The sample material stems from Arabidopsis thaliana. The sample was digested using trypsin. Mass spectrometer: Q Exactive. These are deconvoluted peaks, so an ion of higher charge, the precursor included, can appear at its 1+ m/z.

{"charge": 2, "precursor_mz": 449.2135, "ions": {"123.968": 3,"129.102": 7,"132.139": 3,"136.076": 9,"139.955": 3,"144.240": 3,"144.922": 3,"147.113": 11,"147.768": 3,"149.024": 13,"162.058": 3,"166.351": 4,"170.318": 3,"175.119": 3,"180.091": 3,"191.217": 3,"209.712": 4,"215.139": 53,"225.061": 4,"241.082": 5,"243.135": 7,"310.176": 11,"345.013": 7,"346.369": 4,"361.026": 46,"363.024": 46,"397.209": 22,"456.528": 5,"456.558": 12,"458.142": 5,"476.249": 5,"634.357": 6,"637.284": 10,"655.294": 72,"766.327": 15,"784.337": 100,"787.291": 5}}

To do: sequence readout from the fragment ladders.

The 2+ precursor ion, m/z 449.2135, has neutral mass 896.412 Da.

y-ion series, C-terminus onward, starting at 19.018 (water plus a proton):
y1 147.113: +128.095 = K
y2 310.176: +163.063 = Y
y3 397.209: +87.033 = S
y5 655.294: +258.085 = possibly E + E
y6 784.337: +129.043 = E
From the last y ion up to MH+: 113.08 = L/I

Reading, N- to C-terminus: LE<258.085>SYK (unresolved stretches are given as masses). L is written for L/I.

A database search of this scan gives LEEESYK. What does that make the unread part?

Gap 258.085 -> EE (258.085)
Peptide mass: 896.413 Da (calculated).

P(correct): 0.99
Peaks accounted for:
| m/z | ion |
|---|---|
| 784.34 | y6 |
| 655.29 | y5 |
| 215.14 | a2 |
| 397.21 | y3 |
| 766.33 | y6-H2O |
| 310.18 | y2 |
| 147.11 | y1 |
| 637.28 | y5-H2O |
| 136.08 | immonium Y |
| 243.14 | b2 |
| 129.10 | y1-H2O |